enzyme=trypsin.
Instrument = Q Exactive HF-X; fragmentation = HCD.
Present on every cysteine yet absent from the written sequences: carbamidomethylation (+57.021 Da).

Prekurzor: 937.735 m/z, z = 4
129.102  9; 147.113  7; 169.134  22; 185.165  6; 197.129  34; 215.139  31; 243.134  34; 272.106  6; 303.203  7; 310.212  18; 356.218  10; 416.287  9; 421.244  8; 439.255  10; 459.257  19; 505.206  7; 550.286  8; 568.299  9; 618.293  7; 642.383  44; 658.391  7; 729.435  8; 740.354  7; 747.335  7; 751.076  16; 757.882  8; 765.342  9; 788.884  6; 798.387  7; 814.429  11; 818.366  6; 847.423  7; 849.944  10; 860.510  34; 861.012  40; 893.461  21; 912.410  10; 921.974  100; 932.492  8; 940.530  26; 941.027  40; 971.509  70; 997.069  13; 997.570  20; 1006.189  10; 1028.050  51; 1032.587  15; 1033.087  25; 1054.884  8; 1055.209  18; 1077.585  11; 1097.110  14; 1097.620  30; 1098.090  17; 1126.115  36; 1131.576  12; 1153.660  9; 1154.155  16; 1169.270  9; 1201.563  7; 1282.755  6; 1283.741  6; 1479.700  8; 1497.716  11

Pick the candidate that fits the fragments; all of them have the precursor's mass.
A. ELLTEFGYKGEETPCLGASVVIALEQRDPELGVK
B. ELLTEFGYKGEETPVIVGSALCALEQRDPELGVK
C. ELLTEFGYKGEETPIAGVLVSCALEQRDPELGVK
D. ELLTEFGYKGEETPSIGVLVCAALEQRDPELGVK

The answer is B. Counting the matched b and y ions gives 16 for A, 22 for B, 15 for C and 14 for D.

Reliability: 99%
Annotation: y1-H2O = 129.102 | y1 = 147.113 | int(PV-CO) = 169.134 | int(PV) = 197.129 | a2 = 215.139 | b2 = 243.134 | y3 = 303.203 | int(PVI) = 310.212 | b3 = 356.218 | y4 = 416.287 | b4-H2O = 439.255 | b5-H2O = 568.299 | y6 = 642.383 | b13-H2O^2 = 740.354 | y21^3 = 751.076 | y13^2 = 757.882 | b14-H2O^2 = 788.884 | y14^2 = 814.429 | b15^2 = 847.423 | y15^2 = 849.944 | y16^2 = 893.461 | y17^2 = 921.974 | y26^3 = 932.492 | y18^2 = 971.509 | y19^2 = 1028.050 | y29^3 = 1054.884 | y29^3+i = 1055.209 | y20^2 = 1077.585 | y21^2 = 1126.115 | y31^3 = 1131.576 | y32^3 = 1169.270 | b13-H2O = 1479.700 | b13 = 1497.716